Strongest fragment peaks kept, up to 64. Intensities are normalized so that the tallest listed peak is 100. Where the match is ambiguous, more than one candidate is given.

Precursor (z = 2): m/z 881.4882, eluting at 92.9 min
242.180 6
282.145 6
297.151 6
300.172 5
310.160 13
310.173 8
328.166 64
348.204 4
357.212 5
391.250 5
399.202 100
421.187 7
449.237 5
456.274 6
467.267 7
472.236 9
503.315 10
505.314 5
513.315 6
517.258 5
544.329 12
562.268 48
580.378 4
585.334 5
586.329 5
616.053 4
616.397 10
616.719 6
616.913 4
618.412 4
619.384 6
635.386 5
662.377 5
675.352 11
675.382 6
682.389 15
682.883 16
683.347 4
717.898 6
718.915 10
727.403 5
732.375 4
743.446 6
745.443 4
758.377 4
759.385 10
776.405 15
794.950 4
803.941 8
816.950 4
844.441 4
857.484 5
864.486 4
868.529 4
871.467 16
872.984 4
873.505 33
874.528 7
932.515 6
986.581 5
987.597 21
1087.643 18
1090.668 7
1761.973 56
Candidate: (fo)-LWAYLTIQELLSKR (very likely)
Chemical formula: C83H132N20O22
Calculated monoisotopic mass: 1760.9825 Da
Mass error: -11.7 ppm
Matched intensity: 54%
Stretches of unproven order: L1-W2, E9-R14
Labelled peaks: 300.172 (a2); 310.160 (b2-H2O); 328.166 (b2); 399.202 (b3); 421.187 (int(WAY)); 449.237 (int(AYLT)); 472.236 (int(TIQE)); 544.329 (y9 2+); 562.268 (b4); 675.352 (b5); 682.389 (y11 2+); 745.443 (y6); 758.377 (b6-H2O); 776.405 (b6); 871.467 (b7-H2O); 872.984 (parent-NH3 2+); 873.505 (y7); 986.581 (y8); 1087.643 (y9)

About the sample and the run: Proteolytic enzyme: trypsin. Instrument used: timsTOF Pro.